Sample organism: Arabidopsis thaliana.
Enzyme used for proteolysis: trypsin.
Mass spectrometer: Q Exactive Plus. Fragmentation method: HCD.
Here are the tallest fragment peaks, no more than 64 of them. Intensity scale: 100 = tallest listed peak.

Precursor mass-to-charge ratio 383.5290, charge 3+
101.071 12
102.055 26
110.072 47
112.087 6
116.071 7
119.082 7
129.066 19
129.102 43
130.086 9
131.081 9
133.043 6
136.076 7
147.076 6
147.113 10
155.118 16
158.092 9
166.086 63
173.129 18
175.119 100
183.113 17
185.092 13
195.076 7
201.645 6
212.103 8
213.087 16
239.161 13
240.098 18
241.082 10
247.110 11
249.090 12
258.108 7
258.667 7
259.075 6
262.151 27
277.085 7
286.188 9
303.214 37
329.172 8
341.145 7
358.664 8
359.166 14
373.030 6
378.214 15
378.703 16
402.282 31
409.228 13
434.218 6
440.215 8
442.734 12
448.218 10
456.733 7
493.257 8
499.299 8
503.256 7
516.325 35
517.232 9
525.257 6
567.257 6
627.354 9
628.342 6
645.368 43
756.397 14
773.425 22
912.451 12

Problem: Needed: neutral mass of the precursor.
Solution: Neutral mass = 3 × (m/z − 1.00728) = 1147.565 Da.

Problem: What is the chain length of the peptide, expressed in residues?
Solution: 9 residues long.

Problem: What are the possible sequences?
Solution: VM(ox)EQENVKR
Posterior probability: 0.99

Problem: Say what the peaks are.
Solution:
Imm-Q 101.07
Imm-E 102.06
Imm-R-NH3 112.09
y1-NH3 158.09
y1 175.12
b2-CH4SO 183.11
y3 2+ 201.65
b2 247.11
y4 2+ 258.67
y2-NH3 286.19
y2 303.21
y6-H2O 2+ 378.21
y6-NH3 2+ 378.70
y3 402.28
b4-CH4SO 440.22
y7-H2O 2+ 442.73
y8-CH4SO 2+ 493.26
y4-NH3 499.30
y4 516.33
y8 2+ 525.26
y5-H2O 627.35
y5-NH3 628.34
y5 645.37
y6-NH3 756.40
y6 773.43

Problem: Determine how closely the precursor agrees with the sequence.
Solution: The m/z should be 383.5291 in theory, so the error is -0.3 ppm.

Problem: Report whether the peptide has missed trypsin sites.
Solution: The peptide has 1, after K8.

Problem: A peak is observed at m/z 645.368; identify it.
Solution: Identity of m/z 645.368: y5 - the last 5 residues (ENVKR), charge 1+.

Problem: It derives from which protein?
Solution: Ribulose bisphosphate carboxylase/oxygenase activase, chloroplastic (RCA, P10896), residues 401 to 409; it is shared, with other genes numbering 1.